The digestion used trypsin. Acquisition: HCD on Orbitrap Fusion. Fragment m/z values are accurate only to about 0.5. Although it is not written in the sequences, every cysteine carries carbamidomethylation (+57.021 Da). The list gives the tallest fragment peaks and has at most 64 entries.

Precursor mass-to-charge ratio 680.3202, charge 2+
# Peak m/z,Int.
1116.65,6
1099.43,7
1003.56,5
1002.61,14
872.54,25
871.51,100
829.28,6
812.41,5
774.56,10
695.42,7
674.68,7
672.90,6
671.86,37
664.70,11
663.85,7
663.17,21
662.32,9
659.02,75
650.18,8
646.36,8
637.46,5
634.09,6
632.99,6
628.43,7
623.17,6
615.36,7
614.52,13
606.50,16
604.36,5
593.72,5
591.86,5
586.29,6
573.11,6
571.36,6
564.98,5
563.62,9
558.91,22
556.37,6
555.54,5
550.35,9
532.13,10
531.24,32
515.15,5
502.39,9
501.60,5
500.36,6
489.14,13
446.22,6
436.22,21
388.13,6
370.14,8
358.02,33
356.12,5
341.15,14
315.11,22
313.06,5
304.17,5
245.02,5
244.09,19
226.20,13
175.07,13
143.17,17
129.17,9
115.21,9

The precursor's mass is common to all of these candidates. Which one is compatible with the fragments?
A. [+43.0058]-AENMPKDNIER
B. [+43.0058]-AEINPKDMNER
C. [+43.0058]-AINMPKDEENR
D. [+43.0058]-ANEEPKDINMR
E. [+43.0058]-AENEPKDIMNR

Option A. How many b and y ions does each candidate match? 20 for A, 11 for B, 5 for C, 7 for D and 10 for E.

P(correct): 85%
Ion assignments: 115.21 b1, 175.07 y1, 226.20 b2-H2O, 244.09 b2, 304.17 y2, 341.15 b3-NH3, 358.02 b3, 436.22 y7(2+), 489.14 b4, 531.24 y4, 532.13 y4 iso1, 558.91 y9(2+), 586.29 b5, 614.52 y10-H2O(2+), 628.43 y5-H2O, 646.36 y5, 774.56 y6, 812.41 b7-NH3, 829.28 b7, 871.51 y7, 872.54 y7 iso1, 1002.61 y8, 1003.56 y8 iso1, 1099.43 y9-NH3, 1116.65 y9